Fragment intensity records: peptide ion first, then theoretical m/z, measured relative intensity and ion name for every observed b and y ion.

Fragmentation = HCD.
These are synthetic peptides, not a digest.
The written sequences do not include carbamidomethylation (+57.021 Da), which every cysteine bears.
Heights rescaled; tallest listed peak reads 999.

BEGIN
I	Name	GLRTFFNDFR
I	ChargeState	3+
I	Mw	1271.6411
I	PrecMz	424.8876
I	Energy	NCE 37
#m/z | Abund | assignment
164.111 | 3 | b3++
171.113 | 25 | b2
175.119 | 214 | y1
219.111 | 3 | y3++
276.132 | 3 | y4++
288.169 | 4 | b5++
322.187 | 999 | y2
327.214 | 124 | b3
428.262 | 124 | b4
437.214 | 126 | y3
551.257 | 179 | y4
551.775 | 8 | y8++
575.330 | 178 | b5
698.326 | 45 | y5
722.398 | 27 | b6
836.441 | 3 | b7
845.394 | 4 | y6
END

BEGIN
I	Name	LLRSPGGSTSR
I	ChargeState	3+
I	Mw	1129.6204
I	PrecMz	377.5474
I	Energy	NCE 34
#m/z | Abund | assignment
175.119 | 165 | y1
225.619 | 13 | y4++
227.175 | 19 | b2
235.658 | 25 | b4++
262.151 | 107 | y2
312.695 | 18 | b6++
331.167 | 48 | y7++
341.206 | 17 | b7++
363.199 | 177 | y3
383.277 | 74 | b3
450.231 | 112 | y4
452.733 | 424 | y9++
470.309 | 151 | b4
507.252 | 204 | y5
509.275 | 999 | y10++
564.274 | 257 | y6
624.383 | 42 | b6
661.326 | 76 | y7
681.404 | 72 | b7
748.358 | 86 | y8
END

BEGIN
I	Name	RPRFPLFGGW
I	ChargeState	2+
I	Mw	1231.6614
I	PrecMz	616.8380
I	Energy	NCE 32
#m/z | Abund | assignment
205.097 | 999 | y1
254.161 | 218 | b2
262.119 | 711 | y2
319.140 | 212 | y3
384.237 | 215 | b6++
410.262 | 93 | b3
457.772 | 248 | b7++
466.208 | 140 | y4
486.282 | 243 | b8++
514.793 | 465 | b9++
557.331 | 119 | b4
579.293 | 86 | y5
676.345 | 308 | y6
823.414 | 150 | y7
979.515 | 260 | y8
1076.568 | 920 | y9
END

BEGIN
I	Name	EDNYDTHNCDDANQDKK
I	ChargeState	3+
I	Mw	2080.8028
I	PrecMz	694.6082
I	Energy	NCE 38
#m/z | Abund | assignment
147.113 | 697 | y1
245.077 | 620 | b2
275.208 | 999 | y2
390.235 | 295 | y3
518.293 | 211 | y4
632.336 | 475 | y5
672.784 | 287 | y11++
703.373 | 564 | y6
723.307 | 197 | y12++
780.821 | 235 | y13++
1093.458 | 298 | y9
1207.501 | 473 | y10
END